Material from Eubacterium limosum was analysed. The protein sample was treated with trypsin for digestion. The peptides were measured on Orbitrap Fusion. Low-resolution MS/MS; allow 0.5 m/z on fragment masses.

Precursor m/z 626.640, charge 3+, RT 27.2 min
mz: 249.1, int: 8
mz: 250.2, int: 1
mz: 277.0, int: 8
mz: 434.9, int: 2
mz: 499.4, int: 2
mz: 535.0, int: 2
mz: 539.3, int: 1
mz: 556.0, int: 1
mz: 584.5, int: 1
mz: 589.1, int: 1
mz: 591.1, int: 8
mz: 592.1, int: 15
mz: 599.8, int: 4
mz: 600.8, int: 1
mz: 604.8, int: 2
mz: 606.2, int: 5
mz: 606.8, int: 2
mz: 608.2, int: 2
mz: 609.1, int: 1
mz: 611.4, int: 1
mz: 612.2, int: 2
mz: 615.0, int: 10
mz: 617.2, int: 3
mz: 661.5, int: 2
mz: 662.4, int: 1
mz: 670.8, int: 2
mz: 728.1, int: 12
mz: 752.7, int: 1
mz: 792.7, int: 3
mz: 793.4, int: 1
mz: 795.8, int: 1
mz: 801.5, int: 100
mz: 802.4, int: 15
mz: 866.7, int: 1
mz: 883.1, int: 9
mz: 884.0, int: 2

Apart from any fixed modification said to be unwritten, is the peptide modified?
No, none.

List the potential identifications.
LYFNETLEGHNADVQK
Certainty: confident, 99%

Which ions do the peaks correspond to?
[(249.1, "a2"), (277.0, "b2"), (499.4, "y9++"), (606.2, "y11++"), (670.8, "y12++"), (728.1, "y13++"), (801.5, "y14++"), (883.1, "y15++")]